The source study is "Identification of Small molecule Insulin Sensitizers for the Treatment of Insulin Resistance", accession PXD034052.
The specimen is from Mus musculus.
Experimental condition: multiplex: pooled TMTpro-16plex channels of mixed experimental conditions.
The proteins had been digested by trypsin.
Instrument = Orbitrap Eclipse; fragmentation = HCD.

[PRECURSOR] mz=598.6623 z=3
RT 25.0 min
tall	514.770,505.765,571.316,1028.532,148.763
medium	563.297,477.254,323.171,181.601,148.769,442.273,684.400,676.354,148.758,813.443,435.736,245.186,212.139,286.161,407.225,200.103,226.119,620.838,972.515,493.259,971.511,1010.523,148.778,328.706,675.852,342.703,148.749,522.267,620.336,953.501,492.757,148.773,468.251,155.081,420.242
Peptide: [+304.2071]-HEIEGTGPPQAQLL
Match confidence: 99%
Modified residues: a TMTpro tag on the N-terminus
Molecular formula: C73[13C]7H129N19[15N]2O25
Error: +0.4 ppm
Share of listed intensity explained: 71%
Protein's organism: Mus musculus
Peptide ends: one end was not made by the enzyme
Fragment matches:
* 245.19 = y(2)
* 442.27 = b(1)
* 571.32 = b(2)
* 286.16 = b(2)++
* 684.40 = b(3)
* 342.70 = b(3)++
* 813.44 = b(4)
* 407.23 = b(4)++
* 435.74 = b(5)++
* 971.51 = b(6)
* 1028.53 = b(7)
* 514.77 = b(7)++
* 563.30 = b(8)++
* 675.85 = b(10)++
* 953.50 = b(6)-H2O
* 477.25 = b(6)-H2O++
* 1010.52 = b(7)-H2O
* 505.77 = b(7)-H2O++
* 155.08 = GP internal
* 200.10 = QA internal
* 226.12 = PQ internal
* 323.17 = PPQ internal
* 522.27 = PPQAQ internal
* 972.52 = b(6) 13C